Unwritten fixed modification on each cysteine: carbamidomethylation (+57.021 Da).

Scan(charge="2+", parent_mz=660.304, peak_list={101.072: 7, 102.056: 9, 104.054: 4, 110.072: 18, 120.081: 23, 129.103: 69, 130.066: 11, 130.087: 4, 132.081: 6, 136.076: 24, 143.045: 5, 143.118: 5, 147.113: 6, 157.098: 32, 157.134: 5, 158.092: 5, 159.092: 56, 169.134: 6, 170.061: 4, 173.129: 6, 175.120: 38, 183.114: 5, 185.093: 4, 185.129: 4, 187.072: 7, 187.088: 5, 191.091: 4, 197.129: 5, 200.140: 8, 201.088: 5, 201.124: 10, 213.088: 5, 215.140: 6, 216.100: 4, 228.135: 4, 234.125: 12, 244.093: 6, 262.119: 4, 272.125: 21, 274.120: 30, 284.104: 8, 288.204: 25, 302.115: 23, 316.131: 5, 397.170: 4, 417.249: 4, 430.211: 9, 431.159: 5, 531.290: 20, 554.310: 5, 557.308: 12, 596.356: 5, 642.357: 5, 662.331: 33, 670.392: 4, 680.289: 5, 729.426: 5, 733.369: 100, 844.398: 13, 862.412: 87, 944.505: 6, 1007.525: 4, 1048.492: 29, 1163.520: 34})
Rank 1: GVDWEAMNEIR, 0.99
PTMs: none
Formula: C56H86N16O19S
Monoisotopic mass: 1318.5976 Da
Bond coverage: 9 of 10
Source protein: Transcriptional regulator YqjI (yqjI2, A0ABY3ZBP9)
Peaks accounted for:
733.369 y6
862.412 y7
129.103 a2
159.092 Imm-W
175.120 y1
1163.520 y9
662.331 y5
157.098 b2
274.120 DW-CO internal
1048.492 y8
288.204 y2
302.115 DW internal
272.125 b3
531.290 y4
844.398 y7-H2O
102.056 Imm-E
244.093 NE internal
316.131 WE internal
431.159 DWE internal
158.092 y1-NH3
201.088 EA internal
104.054 Imm-M
417.249 y3
216.100 NE-CO internal

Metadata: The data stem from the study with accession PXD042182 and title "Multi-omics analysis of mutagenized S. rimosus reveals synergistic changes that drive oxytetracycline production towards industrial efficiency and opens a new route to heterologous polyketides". Sample: Streptomyces rimosus subsp. rimosus. Experimental condition: material: cells. The protease used was trypsin. Spectra from Q Exactive HF. Processing: isotope clusters collapsed and converted to charge 1; other peaks left as measured.